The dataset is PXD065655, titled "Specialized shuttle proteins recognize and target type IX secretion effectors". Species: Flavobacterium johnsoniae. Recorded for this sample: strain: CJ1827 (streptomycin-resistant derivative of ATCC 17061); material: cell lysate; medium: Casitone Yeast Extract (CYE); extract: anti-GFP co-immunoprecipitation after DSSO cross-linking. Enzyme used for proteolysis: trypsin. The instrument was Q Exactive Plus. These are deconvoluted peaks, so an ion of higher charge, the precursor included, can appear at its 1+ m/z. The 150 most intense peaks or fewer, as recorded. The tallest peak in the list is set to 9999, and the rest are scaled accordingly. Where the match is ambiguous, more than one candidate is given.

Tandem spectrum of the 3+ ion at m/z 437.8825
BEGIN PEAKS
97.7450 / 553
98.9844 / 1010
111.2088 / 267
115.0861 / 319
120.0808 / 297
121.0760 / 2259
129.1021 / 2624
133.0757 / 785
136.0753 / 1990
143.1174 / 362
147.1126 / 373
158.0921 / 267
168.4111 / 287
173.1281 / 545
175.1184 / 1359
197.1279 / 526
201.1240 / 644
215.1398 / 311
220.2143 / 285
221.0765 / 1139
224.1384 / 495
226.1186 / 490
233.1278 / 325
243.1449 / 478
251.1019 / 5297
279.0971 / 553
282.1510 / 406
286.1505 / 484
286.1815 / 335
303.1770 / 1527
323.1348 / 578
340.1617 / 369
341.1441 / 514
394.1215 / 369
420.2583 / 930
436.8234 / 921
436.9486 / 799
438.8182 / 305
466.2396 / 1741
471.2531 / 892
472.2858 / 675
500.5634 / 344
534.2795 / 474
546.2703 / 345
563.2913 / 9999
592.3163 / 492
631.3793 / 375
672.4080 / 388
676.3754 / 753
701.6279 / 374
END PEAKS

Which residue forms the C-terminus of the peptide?
R, that is, arginine.

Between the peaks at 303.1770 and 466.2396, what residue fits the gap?
The spacing of 163.0626 matches tyrosine (Y), whose residue mass is 163.0633.

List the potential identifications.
{"DYDNKIPYGAR": 0.99}

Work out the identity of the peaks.
136.0753: immonium Y, 158.0921: y1-NH3, 175.1184: y1, 243.1449: int NK, 251.1019: a2, 279.0971: b2, 282.1510: y5 2+, 286.1505: y3-NH3, 303.1770: y3, 394.1215: b3, 466.2396: y4, 471.2531: int DNKI, 546.2703: y5-NH3, 563.2913: y5, 676.3754: y6